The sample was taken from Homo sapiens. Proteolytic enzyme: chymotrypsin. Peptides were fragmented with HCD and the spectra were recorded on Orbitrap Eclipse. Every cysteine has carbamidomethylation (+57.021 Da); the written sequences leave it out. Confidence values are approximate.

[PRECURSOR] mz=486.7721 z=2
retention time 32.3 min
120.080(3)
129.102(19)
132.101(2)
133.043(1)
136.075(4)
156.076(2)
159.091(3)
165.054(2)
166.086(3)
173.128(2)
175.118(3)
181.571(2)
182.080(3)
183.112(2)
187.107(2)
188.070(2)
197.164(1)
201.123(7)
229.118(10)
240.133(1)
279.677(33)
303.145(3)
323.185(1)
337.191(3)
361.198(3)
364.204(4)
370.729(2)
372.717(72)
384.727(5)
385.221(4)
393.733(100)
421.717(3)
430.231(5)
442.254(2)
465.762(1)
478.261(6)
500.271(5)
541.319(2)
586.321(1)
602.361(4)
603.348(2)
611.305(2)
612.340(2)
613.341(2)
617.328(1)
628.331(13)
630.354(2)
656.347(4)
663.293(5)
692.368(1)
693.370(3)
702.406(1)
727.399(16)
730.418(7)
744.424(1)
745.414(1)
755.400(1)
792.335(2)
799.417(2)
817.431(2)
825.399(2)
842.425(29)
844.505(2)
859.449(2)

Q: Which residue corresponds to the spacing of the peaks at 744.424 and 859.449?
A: The two peaks differ by 115.025; this matches aspartate (D), residue mass 115.027.

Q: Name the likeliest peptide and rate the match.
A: IDVQRRW - near certain

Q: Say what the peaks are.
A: {"imm(W)": 159.091, "a2": 201.123, "b2": 229.118, "y4++": 323.185, "y2": 361.198, "y5-NH3++": 364.204, "y5++": 372.717, "b6++": 384.727, "y6-NH3++": 421.717, "y6++": 430.231, "precursor-NH3++": 478.261, "y3-NH3": 500.271, "b5": 612.340, "y4-NH3": 628.331, "y5-NH3": 727.399, "y5": 744.424, "y6-NH3": 842.425, "y6": 859.449}

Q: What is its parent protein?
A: Cytoplasmic dynein 1 heavy chain 1 (DYNC1H1, Q14204), residues 1538 to 1544.

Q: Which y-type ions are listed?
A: y2, y4, y5 and y6.